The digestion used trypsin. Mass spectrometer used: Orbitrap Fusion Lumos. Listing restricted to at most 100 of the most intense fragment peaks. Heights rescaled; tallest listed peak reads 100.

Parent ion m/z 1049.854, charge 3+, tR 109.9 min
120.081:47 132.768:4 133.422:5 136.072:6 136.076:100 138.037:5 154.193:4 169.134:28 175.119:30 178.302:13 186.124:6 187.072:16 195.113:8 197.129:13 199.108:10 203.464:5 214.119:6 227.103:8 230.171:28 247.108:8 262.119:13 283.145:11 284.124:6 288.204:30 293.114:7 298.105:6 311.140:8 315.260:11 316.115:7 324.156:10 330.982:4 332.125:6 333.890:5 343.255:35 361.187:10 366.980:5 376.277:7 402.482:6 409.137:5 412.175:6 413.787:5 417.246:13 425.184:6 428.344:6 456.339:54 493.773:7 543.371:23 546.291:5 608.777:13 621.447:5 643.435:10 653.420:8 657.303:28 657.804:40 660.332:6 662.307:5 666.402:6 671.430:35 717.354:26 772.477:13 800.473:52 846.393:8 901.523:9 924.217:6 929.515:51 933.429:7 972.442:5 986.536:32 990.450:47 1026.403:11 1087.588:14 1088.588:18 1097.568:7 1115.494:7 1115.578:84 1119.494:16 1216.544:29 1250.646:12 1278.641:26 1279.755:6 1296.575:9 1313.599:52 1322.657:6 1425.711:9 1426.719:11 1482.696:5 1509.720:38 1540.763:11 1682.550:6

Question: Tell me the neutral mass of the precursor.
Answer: 3146.540 Da, i.e. (m/z − 1.00728) × 3.

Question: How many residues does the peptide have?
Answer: The peptide has 26 residues.

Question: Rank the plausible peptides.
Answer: (+229.16)-LLSQEEGEYFNVPVPPEGSEGNEELR
Chance of being right: 99%

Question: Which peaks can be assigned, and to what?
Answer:
ion	m/z
immonium Y	136.076
b8	1115.578
b2	456.339
y12	1313.599
b5	800.473
b6	929.515
immonium F	120.081
y9	990.450
y12²⁺ iso1	657.804
y14	1509.720
b4	671.430
b1	343.255
b7	986.536
y1	175.119
y2	288.204
y11	1216.544
whole tag	230.171
internal-VP-CO	169.134
y12²⁺	657.303
y6	717.354
b9	1278.641
b3	543.371
a8 iso1	1088.588
y10	1119.494
internal-EG	187.072
a8	1087.588
internal-VP	197.129
internal-FN	262.119
y11²⁺	608.777
a5	772.477
y3	417.246
a9	1250.646
a1	315.260
b10 iso1	1426.719
internal-YF-CO	283.145
internal-PPE	324.156
internal-PE-CO	199.108
internal-FNV	361.187
a4	643.435
y12-NH3	1296.575
a6	901.523
b10	1425.711
internal-YF	311.140
y7	846.393
internal-PE	227.103
b4-H2O	653.420
internal-PP	195.113
internal-EEG	316.115
internal-EY	293.114
b8-H2O	1097.568
y8	933.429
internal-YFN	425.184
y5	660.332
internal-NV	214.119
internal-EEG-H2O	298.105
internal-NV-CO	186.124
internal-PEG	284.124
a2	428.344
y4	546.291
y9-H2O	972.442

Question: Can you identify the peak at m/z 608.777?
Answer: It is y11²⁺ at m/z 608.777: the last 11 residues (PEGSEGNEELR), charge 2+.

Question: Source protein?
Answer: Protein kinase C beta type (Prkcb, P68404), residues 277 to 302.

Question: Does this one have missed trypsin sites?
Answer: Count: 0.